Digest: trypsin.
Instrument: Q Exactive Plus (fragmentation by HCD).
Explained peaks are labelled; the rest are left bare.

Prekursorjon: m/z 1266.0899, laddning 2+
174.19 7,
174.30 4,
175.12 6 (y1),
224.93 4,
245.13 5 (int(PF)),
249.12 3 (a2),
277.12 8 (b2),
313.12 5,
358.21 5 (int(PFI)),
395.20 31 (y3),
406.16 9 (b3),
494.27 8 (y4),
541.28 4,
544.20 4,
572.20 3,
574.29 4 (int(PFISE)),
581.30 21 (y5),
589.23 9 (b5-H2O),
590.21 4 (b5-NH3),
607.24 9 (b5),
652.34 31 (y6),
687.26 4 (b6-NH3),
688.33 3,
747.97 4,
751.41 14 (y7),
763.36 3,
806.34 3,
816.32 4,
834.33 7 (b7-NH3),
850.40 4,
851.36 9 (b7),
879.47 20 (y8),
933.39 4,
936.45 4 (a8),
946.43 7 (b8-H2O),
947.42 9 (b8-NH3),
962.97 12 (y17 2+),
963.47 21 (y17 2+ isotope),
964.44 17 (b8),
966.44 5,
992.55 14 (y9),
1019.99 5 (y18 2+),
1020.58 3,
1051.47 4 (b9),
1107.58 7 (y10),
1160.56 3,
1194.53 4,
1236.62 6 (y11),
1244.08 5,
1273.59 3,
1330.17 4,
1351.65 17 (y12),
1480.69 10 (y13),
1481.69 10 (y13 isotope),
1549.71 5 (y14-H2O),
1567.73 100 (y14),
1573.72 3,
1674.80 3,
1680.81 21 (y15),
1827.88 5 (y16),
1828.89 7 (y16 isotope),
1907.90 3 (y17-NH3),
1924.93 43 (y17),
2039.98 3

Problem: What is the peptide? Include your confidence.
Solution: FEESNPFISEDEDIQVASVGYR, 99%

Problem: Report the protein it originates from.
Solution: Eukaryotic translation initiation factor 3 subunit D-1 (eIF3d1, Q9VCK0), residues 345 to 366.

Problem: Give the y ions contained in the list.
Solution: y1, y3, y4, y5, y6, y7, y8, y9, y10, y11, y12, y13, y14, y15, y16, y17 and y18.

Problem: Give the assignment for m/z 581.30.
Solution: Peak at m/z 581.30, assigned y5: the last 5 residues (SVGYR), charge 1+.

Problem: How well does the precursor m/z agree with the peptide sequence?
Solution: Calculated m/z 1266.0823 implies an error of +6.0 ppm.